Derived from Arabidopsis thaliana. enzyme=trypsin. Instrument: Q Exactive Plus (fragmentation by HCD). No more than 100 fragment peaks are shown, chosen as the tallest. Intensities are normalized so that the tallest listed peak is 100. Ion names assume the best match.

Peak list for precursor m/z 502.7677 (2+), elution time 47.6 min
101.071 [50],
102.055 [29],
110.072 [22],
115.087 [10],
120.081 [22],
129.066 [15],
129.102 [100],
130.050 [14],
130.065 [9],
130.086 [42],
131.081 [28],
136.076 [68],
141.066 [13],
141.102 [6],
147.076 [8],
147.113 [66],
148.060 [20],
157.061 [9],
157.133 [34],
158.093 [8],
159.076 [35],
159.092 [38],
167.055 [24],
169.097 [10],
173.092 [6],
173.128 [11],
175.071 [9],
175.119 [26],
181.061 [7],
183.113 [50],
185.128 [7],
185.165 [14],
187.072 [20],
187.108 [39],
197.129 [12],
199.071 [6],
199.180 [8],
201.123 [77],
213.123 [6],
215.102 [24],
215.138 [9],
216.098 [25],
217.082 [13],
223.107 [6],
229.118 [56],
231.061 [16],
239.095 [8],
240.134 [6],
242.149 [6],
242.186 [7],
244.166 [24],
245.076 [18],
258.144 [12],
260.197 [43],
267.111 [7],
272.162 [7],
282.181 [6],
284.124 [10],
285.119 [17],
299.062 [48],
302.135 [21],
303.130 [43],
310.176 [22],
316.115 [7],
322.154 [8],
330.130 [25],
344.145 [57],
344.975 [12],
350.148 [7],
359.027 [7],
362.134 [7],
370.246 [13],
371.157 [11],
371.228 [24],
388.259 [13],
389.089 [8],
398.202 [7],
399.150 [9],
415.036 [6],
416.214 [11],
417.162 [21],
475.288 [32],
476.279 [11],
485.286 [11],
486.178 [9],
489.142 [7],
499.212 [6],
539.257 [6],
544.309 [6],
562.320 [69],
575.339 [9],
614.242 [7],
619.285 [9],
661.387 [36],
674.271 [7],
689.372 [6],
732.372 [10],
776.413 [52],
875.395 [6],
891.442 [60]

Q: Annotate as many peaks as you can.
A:
mz,ion
147.11,y1+
260.20,y2+
388.26,y3+
475.29,y4+
562.32,y5+
661.39,y6+
776.41,y7+
891.44,y8+
229.12,b2+
344.15,b3+
129.10,y1-H2O+
130.09,y1-NH3+
242.19,y2-H2O+
370.25,y3-H2O+
371.23,y3-NH3+
544.31,y5-H2O+
201.12,a2+
284.12,internal DVS-H2O
285.12,internal SSQ-H2O
302.14,internal DVS
303.13,internal SSQ
330.13,internal DDV
416.21,internal SSQL
417.16,internal DDVS
101.07,imm. Q

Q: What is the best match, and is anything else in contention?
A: IDDVSSQLK (confidence 0.99)

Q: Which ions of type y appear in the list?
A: y1, y2, y3, y4, y5, y6, y7 and y8.

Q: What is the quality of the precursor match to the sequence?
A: Calculated m/z 502.7666 implies an error of +2.2 ppm.

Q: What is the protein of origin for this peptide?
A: (thale cress) hypothetical protein (AT9943_LOCUS3095, A0A7G2DYR0), residues 236 to 244 (other genes whose proteins hold it: 1).